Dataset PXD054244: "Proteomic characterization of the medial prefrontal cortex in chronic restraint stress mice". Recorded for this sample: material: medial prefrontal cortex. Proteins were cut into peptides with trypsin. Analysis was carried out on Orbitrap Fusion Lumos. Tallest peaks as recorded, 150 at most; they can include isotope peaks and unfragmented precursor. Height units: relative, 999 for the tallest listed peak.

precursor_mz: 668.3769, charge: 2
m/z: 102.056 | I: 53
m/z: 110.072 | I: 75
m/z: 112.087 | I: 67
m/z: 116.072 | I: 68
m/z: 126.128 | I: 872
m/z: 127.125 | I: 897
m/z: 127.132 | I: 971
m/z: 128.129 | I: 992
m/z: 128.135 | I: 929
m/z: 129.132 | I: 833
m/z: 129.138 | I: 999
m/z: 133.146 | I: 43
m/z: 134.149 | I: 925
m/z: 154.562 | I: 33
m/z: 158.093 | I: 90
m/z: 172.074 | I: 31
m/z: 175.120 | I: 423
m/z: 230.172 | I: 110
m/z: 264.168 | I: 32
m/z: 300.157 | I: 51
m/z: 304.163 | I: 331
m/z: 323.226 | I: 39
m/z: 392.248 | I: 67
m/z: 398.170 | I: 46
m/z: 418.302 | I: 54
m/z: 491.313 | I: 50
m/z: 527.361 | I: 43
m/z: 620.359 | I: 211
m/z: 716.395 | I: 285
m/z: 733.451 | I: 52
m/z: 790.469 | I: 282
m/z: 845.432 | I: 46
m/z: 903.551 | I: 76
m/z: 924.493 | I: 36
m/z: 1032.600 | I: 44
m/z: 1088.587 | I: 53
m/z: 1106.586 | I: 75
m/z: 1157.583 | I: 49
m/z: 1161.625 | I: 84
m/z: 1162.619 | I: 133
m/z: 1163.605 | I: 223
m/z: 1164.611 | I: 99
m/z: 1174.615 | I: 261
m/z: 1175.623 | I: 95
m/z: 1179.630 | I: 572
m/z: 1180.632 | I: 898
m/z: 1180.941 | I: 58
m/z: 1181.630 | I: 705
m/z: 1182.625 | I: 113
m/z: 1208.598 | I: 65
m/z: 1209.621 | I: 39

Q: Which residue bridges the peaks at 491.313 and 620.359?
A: gap=129.046; residue=glutamate (E); residue mass=129.043

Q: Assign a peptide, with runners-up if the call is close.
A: (tmtpro)-SVELGLEER, probability 99%

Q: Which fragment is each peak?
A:
  102.056 imm. E
  112.087 imm. R-NH3
  126.128 reporter
  127.125 reporter
  127.132 reporter
  128.129 reporter
  128.135 reporter
  129.132 reporter
  129.138 reporter
  133.146 reporter
  134.149 reporter
  158.093 y1-NH3
  175.120 y1
  300.157 int. ELG
  304.163 y2
  392.248 b1
  491.313 b2
  620.359 b3
  716.395 y6
  733.451 b4
  790.469 b5
  845.432 y7
  903.551 b6
  1032.600 b7
  1161.625 b8